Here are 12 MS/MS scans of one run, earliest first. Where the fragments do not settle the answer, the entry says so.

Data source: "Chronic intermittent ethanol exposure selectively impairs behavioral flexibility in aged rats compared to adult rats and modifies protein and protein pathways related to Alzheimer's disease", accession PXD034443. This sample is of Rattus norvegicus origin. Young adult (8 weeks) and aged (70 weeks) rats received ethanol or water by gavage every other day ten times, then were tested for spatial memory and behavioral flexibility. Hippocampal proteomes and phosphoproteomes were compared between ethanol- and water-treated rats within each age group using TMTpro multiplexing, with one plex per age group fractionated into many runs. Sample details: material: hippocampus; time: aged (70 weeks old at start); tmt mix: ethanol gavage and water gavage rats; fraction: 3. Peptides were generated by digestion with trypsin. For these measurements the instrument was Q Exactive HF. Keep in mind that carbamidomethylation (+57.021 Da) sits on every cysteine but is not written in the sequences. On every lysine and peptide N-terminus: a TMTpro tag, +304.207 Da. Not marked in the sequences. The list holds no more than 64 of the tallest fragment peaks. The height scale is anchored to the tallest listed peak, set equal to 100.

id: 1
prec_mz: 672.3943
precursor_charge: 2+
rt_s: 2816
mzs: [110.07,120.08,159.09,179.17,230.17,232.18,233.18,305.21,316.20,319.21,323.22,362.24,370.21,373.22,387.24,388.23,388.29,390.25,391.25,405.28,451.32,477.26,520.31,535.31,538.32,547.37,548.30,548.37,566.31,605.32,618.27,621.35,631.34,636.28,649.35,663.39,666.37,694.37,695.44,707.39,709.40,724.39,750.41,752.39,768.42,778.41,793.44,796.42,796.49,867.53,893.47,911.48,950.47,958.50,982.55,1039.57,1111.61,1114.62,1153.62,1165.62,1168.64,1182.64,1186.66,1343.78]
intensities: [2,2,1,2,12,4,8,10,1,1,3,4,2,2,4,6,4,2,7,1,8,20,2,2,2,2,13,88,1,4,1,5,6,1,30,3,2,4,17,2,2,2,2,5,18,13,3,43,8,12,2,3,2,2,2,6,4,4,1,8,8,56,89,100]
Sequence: GGETFPK
Match confidence: 75%
Matched peaks: 451.32 y1 | 548.37 y2 | 695.44 y3 | 796.49 y4 | 982.55 y6 | 362.24 b1 | 548.30 b3 | 649.35 b4 | 796.42 b5 | 893.47 b6 | 631.34 b4-H2O | 778.41 b5-H2O | 520.31 a3 | 621.35 a4 | 768.42 a5 | 663.39 p-H2O²⁺ | 1343.78 p | 120.08 F immonium | 305.21 intact tag

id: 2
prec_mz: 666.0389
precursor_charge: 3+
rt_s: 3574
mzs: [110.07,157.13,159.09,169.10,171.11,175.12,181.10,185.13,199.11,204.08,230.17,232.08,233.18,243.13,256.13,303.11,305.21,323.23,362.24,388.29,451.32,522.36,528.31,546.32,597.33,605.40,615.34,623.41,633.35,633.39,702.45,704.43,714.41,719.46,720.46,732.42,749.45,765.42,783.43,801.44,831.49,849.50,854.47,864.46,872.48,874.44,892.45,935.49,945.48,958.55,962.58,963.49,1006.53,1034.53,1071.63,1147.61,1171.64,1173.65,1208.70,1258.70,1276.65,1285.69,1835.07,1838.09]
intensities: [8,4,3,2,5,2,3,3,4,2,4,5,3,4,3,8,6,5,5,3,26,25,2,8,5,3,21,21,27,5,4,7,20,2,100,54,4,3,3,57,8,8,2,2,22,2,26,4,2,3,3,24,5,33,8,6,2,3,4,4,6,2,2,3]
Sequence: GPSSVCAALEPTAK
Match confidence: 99%
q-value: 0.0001
Matched peaks: 451.32 y1 | 522.36 y2 | 623.41 y3 | 720.46 y4 | 849.50 y5 | 962.58 y6 | 362.24 b1 | 546.32 b3 | 633.35 b4 | 732.42 b5 | 892.45 b6 | 963.49 b7 | 1034.53 b8 | 1147.61 b9 | 1276.65 b10 | 605.40 y3-H2O | 702.45 y4-H2O | 831.49 y5-H2O | 528.31 b3-H2O | 615.34 b4-H2O | 714.41 b5-H2O | 874.44 b6-H2O | 945.48 b7-H2O | 704.43 a5 | 864.46 a6 | 935.49 a7 | 1006.53 a8 | 157.13 internal-AL-CO | 171.11 internal-PT-CO | 181.10 internal-PT-H2O | 185.13 internal-AL | 199.11 internal-PT | 204.08 internal-CA-CO | 232.08 internal-CA | 243.13 internal-LE | 303.11 internal-CAA | 305.21 intact tag

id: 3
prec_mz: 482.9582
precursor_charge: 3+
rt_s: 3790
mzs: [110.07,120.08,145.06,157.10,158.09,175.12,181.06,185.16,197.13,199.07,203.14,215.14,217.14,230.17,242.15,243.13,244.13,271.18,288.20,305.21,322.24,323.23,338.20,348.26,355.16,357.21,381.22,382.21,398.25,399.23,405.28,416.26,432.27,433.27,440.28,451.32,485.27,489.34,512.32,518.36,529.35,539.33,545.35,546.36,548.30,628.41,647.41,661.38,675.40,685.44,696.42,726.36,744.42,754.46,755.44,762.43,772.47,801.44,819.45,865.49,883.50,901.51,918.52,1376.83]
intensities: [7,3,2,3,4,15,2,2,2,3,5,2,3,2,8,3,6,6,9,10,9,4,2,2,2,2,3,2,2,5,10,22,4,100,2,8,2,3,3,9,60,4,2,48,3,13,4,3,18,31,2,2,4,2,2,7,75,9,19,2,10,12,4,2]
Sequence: QLESGVLQIR
Match confidence: 99%
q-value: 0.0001; Protein match: Roundabout homolog 1 (Robo1, O55005); Location: 504-513; Taxon: Rattus norvegicus
Matched peaks: 175.12 y1 | 288.20 y2 | 416.26 y3 | 529.35 y4 | 628.41 y5 | 685.44 y6 | 772.47 y7 | 901.51 y8 | 433.27 b1 | 546.36 b2 | 675.40 b3 | 762.43 b4 | 819.45 b5 | 918.52 b6 | 158.09 y1-NH3 | 271.18 y2-NH3 | 398.25 y3-H2O | 399.23 y3-NH3 | 512.32 y4-NH3 | 754.46 y7-H2O | 755.44 y7-NH3 | 883.50 y8-H2O | 744.42 b4-H2O | 801.44 b5-H2O | 405.28 a1 | 518.36 a2 | 647.41 a3 | 145.06 internal-SG | 157.10 internal-GV | 215.14 internal-LE-CO | 242.15 internal-LQ | 243.13 internal-LE | 244.13 internal-SGV | 357.21 internal-SGVL | 305.21 intact tag

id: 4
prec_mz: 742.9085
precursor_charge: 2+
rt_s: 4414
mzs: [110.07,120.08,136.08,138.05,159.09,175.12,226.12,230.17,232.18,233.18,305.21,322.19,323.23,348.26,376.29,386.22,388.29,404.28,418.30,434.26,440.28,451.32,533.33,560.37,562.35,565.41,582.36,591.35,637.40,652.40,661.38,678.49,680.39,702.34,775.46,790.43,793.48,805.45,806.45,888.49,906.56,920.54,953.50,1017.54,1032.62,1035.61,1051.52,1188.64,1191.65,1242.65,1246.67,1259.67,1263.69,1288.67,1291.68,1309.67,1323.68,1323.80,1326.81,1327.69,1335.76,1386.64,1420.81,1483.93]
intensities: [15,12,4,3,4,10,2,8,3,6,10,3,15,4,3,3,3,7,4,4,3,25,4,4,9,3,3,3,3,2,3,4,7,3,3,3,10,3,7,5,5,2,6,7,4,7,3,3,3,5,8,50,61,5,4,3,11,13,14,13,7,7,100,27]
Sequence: VEFILEQM[+15.9949]R
Match confidence: 90%
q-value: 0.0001
Matched peaks: 175.12 y1 | 404.28 b1 | 533.33 b2 | 680.39 b3 | 793.48 b4 | 906.56 b5 | 1035.61 b6 | 386.22 y3-CH4SO | 888.49 y7-CH4SO | 1017.54 y8-CH4SO | 775.46 b4-H2O | 376.29 a1 | 652.40 a3 | 120.08 F immonium | 305.21 intact tag

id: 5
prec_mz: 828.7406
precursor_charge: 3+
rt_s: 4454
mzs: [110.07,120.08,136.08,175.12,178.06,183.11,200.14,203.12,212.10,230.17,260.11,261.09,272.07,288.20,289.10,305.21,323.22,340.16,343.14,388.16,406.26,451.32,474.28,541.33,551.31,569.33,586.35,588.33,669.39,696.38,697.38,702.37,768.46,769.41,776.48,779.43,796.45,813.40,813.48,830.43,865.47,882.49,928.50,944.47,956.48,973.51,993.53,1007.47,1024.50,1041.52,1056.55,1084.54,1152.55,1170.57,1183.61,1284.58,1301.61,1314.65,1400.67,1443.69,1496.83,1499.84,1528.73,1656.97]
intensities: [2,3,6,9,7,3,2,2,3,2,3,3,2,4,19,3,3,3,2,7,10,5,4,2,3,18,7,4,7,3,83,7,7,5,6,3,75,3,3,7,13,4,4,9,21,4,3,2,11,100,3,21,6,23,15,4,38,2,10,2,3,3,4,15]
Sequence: TYQVCQVMEPNQNNWLR
Match confidence: 99%
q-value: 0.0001; Protein match: Ephrin type-A receptor 7 (Epha7, P54759); Location: 70-86; Taxon: Rattus norvegicus
Matched peaks: 175.12 y1 | 288.20 y2 | 474.28 y3 | 588.33 y4 | 702.37 y5 | 830.43 y6 | 944.47 y7 | 1041.52 y8 | 1170.57 y9 | 1301.61 y10 | 1400.67 y11 | 1528.73 y12 | 406.26 b1 | 569.33 b2 | 697.38 b3 | 796.45 b4 | 956.48 b5 | 1084.54 b6 | 1183.61 b7 | 1314.65 b8 | 1443.69 b9 | 813.40 y6-NH3 | 1024.50 y8-NH3 | 1152.55 y9-H2O | 1284.58 y10-NH3 | 551.31 b2-H2O | 779.43 b4-NH3 | 541.33 a2 | 669.39 a3 | 768.46 a4 | 1056.55 a6 | 212.10 internal-PN | 260.11 internal-VC | 261.09 internal-ME | 289.10 internal-CQ | 340.16 internal-PNQ | 388.16 internal-QVC | 136.08 Y immonium | 305.21 intact tag

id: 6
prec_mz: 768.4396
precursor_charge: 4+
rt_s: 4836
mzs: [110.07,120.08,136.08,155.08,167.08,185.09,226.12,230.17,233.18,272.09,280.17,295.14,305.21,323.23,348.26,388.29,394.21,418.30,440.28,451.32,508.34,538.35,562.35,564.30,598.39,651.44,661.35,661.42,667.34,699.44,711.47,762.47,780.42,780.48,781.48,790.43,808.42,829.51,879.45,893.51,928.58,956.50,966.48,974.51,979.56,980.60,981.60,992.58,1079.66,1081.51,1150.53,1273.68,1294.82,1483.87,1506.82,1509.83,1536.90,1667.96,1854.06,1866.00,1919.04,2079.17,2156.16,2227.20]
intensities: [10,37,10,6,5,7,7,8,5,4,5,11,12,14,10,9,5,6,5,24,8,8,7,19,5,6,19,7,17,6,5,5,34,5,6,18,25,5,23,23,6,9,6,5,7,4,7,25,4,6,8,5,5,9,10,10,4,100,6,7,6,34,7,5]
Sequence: M[+15.9949]SQLLVPGASVPSPLRPWGPQTK
Match confidence: 90%
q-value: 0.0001; Protein match: Synapsin-3 (Syn3, O70441); Location: 392-414; Taxon: Rattus norvegicus
Matched peaks: 451.32 y1 | 1483.87 y10 | 1667.96 y12 | 1854.06 y14 | 2079.17 y17 | 667.34 b3 | 780.42 b4 | 893.51 b5 | 992.58 b6 | 829.51 b5-CH4SO | 928.58 b6-CH4SO | 226.12 internal-PGA | 305.21 intact tag

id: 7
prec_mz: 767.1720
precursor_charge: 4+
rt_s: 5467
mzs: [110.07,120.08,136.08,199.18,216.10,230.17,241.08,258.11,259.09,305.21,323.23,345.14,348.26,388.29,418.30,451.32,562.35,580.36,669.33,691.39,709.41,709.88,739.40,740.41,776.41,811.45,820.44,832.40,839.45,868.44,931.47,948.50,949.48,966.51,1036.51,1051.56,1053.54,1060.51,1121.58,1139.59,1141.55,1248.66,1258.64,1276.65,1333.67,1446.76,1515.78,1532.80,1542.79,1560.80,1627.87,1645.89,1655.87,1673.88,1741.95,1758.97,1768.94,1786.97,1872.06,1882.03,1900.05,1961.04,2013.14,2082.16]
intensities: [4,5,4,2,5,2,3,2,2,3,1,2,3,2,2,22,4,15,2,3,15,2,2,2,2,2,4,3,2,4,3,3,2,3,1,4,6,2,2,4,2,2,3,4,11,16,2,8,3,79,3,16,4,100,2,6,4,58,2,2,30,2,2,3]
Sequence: AYAEELASHGLNIILISQEEEK
Match confidence: 99%
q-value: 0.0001; Protein match: Inactive hydroxysteroid dehydrogenase-like protein 1 (Hsdl1, Q4V8B7); Location: 82-103; Taxon: Rattus norvegicus
Matched peaks: 451.32 y1 | 580.36 y2 | 709.41 y3 | 966.51 y5 | 1053.54 y6 | 739.40 b4 | 868.44 b5 | 1139.59 b8 | 1276.65 b9 | 1333.67 b10 | 1446.76 b11 | 1560.80 b12 | 1673.88 b13 | 1786.97 b14 | 1900.05 b15 | 2013.14 b16 | 562.35 y2-H2O | 691.39 y3-H2O | 820.44 y4-H2O | 948.50 y5-H2O | 949.48 y5-NH3 | 1036.51 y6-NH3 | 1121.58 b8-H2O | 1258.64 b9-H2O | 1542.79 b12-H2O | 1655.87 b13-H2O | 1768.94 b14-H2O | 1882.03 b15-H2O | 2082.16 b17-H2O | 348.26 a1 | 1248.66 a9 | 1532.80 a12 | 1645.89 a13 | 1758.97 a14 | 1872.06 a15 | 216.10 internal-SQ | 241.08 internal-EE-H2O | 258.11 internal-QE | 259.09 internal-EE | 345.14 internal-SQE | 110.07 H immonium | 136.08 Y immonium | 305.21 intact tag

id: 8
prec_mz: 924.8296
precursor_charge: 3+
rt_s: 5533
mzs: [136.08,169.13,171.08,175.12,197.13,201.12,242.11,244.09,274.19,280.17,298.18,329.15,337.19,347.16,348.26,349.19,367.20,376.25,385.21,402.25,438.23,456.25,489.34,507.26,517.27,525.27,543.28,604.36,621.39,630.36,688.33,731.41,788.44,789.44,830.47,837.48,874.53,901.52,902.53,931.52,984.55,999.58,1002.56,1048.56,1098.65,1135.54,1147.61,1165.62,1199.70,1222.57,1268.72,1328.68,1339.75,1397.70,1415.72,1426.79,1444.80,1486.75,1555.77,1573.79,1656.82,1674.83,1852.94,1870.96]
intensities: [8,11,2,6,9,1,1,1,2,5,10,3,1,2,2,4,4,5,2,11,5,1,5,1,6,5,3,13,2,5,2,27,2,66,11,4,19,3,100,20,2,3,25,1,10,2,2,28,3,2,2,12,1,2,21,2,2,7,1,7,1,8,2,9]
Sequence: ALDQGIPVTSASYYATVTLDQVR
Match confidence: 99%
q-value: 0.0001; Protein match: Queuosine 5'-phosphate N-glycosylase/hydrolase (Qng1, A6KAK3); Location: 109-131; Taxon: Rattus norvegicus
Matched peaks: 175.12 y1 | 274.19 y2 | 402.25 y3 | 517.27 y4 | 630.36 y5 | 731.41 y6 | 830.47 y7 | 931.52 y8 | 1002.56 y9 | 1165.62 y10 | 1328.68 y11 | 1415.72 y12 | 1486.75 y13 | 1573.79 y14 | 1674.83 y15 | 1870.96 y17 | 376.25 b1 | 489.34 b2 | 604.36 b3 | 789.44 b5 | 902.53 b6 | 999.58 b7 | 1098.65 b8 | 1199.70 b9 | 1444.80 b12 | 984.55 y9-H2O | 1147.61 y10-H2O | 1397.70 y12-H2O | 1555.77 y14-H2O | 1656.82 y15-H2O | 1852.94 y17-H2O | 1268.72 b10-H2O | 1339.75 b11-H2O | 1426.79 b12-H2O | 348.26 a1 | 874.53 a6 | 169.13 internal-PV-CO | 197.13 internal-PV | 201.12 internal-VT | 244.09 internal-DQ | 280.17 internal-PVT-H2O | 298.18 internal-PVT | 347.16 internal-TSAS | 385.21 internal-PVTS | 456.25 internal-LDQV | 543.28 internal-PVTSAS | 136.08 Y immonium

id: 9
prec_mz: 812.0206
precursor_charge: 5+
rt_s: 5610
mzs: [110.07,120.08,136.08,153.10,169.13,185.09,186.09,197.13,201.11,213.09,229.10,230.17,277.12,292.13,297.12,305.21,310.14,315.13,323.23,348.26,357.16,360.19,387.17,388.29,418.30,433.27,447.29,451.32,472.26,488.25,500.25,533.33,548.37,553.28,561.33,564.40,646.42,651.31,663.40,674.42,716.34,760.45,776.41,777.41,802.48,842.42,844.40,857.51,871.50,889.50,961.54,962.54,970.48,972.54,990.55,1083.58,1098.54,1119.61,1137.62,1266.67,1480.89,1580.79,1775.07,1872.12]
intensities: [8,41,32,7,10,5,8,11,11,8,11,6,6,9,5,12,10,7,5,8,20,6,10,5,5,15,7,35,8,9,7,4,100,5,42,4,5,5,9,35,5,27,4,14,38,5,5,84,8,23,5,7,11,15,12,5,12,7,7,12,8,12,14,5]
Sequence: QQLQSTFEGQEIPMTGIPMQPVYQYPPDPK
Match confidence: 90%
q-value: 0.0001; Protein match: Proline rich membrane protein (Shisa4, A0MV40); Location: 119-148; Taxon: Rattus norvegicus
Matched peaks: 451.32 y1 | 548.37 y2 | 663.40 y3 | 760.45 y4 | 857.51 y5 | 433.27 b1 | 561.33 b2 | 674.42 b3 | 802.48 b4 | 889.50 b5 | 990.55 b6 | 1137.62 b7 | 1266.67 b8 | 1580.79 b11 | 871.50 b5-H2O | 972.54 b6-H2O | 1119.61 b7-H2O | 533.33 a2 | 646.42 a3 | 169.13 internal-PV-CO | 185.09 internal-PD-CO | 186.09 internal-GQ | 197.13 internal-PV | 201.11 internal-PM-CO | 213.09 internal-PD | 229.10 internal-PM | 277.12 internal-FE | 292.13 internal-YQ | 297.12 internal-EGQ-H2O | 310.14 internal-PPD | 315.13 internal-EGQ | 357.16 internal-PMQ | 360.19 internal-PVY | 387.17 internal-PMTG | 488.25 internal-QPVY | 500.25 internal-PMTGI | 553.28 internal-PMQPV | 651.31 internal-PVYQY | 716.34 internal-PMQPVY | 120.08 F immonium | 136.08 Y immonium | 305.21 intact tag

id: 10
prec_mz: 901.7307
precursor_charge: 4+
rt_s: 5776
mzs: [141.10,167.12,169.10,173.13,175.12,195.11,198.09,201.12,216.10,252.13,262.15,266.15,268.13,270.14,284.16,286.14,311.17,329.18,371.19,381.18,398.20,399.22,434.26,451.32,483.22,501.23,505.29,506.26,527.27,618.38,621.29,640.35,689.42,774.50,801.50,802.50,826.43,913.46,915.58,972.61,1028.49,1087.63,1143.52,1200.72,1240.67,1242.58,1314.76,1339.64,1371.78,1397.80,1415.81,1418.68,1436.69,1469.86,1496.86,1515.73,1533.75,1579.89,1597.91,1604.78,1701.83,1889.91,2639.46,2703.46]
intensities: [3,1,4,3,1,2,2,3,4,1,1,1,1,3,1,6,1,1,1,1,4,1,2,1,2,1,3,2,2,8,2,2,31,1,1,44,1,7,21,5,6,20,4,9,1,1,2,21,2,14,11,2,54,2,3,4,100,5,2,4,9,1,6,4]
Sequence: EALAIIGDINTVTVSTPAPPPVDDSWLQHSR
Match confidence: 99%
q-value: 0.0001; Protein match: Dynamin-3 (Dnm3, Q08877); Location: 737-767; Taxon: Rattus norvegicus
Matched peaks: 175.12 y1 | 262.15 y2 | 527.27 y4 | 640.35 y5 | 826.43 y6 | 913.46 y7 | 1028.49 y8 | 1143.52 y9 | 1242.58 y10 | 1339.64 y11 | 1436.69 y12 | 1533.75 y13 | 1604.78 y14 | 1701.83 y15 | 1889.91 y17 | 434.26 b1 | 505.29 b2 | 618.38 b3 | 689.42 b4 | 802.50 b5 | 915.58 b6 | 972.61 b7 | 1087.63 b8 | 1200.72 b9 | 1314.76 b10 | 1415.81 b11 | 1418.68 y12-H2O | 1515.73 y13-H2O | 1397.80 b11-H2O | 1496.86 b12-H2O | 1597.91 b13-H2O | 774.50 a5 | 141.10 internal-PA-CO | 167.12 internal-PP-CO | 169.10 internal-PA | 173.13 internal-TV-CO | 195.11 internal-PP | 198.09 internal-NT-H2O | 201.12 internal-TV | 216.10 internal-NT | 252.13 internal-TPA-H2O | 266.15 internal-PAP | 270.14 internal-TPA | 286.14 internal-IGD | 311.17 internal-INT-H2O | 329.18 internal-INT | 399.22 internal-IIGD | 506.26 internal-PPPVD | 621.29 internal-PPPVDD

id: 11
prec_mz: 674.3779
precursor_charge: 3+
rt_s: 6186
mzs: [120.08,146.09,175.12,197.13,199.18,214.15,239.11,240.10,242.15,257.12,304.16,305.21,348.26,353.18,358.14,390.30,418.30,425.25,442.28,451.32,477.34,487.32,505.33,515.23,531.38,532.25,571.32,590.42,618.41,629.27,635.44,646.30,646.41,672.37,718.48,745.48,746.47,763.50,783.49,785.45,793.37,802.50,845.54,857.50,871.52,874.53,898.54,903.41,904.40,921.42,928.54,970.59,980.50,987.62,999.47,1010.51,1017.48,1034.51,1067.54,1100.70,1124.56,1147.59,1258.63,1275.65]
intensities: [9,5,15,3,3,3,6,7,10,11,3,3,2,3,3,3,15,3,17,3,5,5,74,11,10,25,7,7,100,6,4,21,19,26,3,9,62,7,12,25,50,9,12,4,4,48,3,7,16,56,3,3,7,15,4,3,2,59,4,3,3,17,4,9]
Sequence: SLIQQLLQFNPMER
Match confidence: 95%
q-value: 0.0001; Protein match: Ribosomal protein S6 kinase delta-1 (Rps6kc1, A0A0G2KB60); Location: 1005-1018; Taxon: Rattus norvegicus
Matched peaks: 175.12 y1 | 304.16 y2 | 532.25 y4 | 646.30 y5 | 793.37 y6 | 921.42 y7 | 1034.51 y8 | 1147.59 y9 | 1275.65 y10 | 505.33 b2 | 618.41 b3 | 746.47 b4 | 874.53 b5 | 987.62 b6 | 1100.70 b7 | 515.23 y4-NH3 | 629.27 y5-NH3 | 903.41 y7-H2O | 904.40 y7-NH3 | 1017.48 y8-NH3 | 1258.63 y10-NH3 | 487.32 b2-H2O | 857.50 b5-NH3 | 970.59 b6-NH3 | 477.34 a2 | 590.42 a3 | 718.48 a4 | 214.15 internal-IQ-CO | 242.15 internal-IQ | 257.12 internal-QQ | 358.14 internal-PME | 120.08 F immonium | 305.21 intact tag

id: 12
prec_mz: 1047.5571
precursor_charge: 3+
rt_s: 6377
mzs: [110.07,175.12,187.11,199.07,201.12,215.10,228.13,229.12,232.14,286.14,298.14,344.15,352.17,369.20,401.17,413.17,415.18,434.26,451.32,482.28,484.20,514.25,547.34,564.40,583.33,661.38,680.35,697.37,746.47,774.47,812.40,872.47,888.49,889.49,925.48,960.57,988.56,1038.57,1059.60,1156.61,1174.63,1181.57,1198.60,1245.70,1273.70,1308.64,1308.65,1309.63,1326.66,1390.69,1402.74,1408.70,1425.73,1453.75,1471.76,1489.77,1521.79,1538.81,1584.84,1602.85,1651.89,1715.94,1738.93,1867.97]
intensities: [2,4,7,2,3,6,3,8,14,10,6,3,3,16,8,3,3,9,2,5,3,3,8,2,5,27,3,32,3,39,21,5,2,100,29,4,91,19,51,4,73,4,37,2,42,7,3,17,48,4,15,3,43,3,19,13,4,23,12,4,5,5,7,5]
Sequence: ELNIDVADVESLLVQCILDNTIHGR
Match confidence: 99%
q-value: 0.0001; Protein match: COP9 signalosome complex subunit 2 (Cops2, P61203); Location: 377-401; Taxon: Rattus norvegicus
Matched peaks: 175.12 y1 | 232.14 y2 | 369.20 y3 | 482.28 y4 | 583.33 y5 | 697.37 y6 | 812.40 y7 | 925.48 y8 | 1038.57 y9 | 1198.60 y10 | 1326.66 y11 | 1425.73 y12 | 1538.81 y13 | 1651.89 y14 | 1738.93 y15 | 1867.97 y16 | 434.26 b1 | 547.34 b2 | 661.38 b3 | 774.47 b4 | 889.49 b5 | 988.56 b6 | 1059.60 b7 | 1174.63 b8 | 1273.70 b9 | 1402.74 b10 | 1489.77 b11 | 1602.85 b12 | 1715.94 b13 | 352.17 y3-NH3 | 680.35 y6-NH3 | 1181.57 y10-NH3 | 1308.65 y11-H2O | 1309.63 y11-NH3 | 1408.70 y12-NH3 | 1521.79 y13-NH3 | 872.47 b5-NH3 | 1156.61 b8-H2O | 1471.76 b11-H2O | 1584.84 b12-H2O | 746.47 a4 | 960.57 a6 | 1245.70 a9 | 187.11 internal-DV-CO | 201.12 internal-SL | 215.10 internal-DV | 228.13 internal-LN | 229.12 internal-ID | 286.14 internal-DVA | 344.15 internal-DVE | 401.17 internal-DVAD | 415.18 internal-ADVE | 110.07 H immonium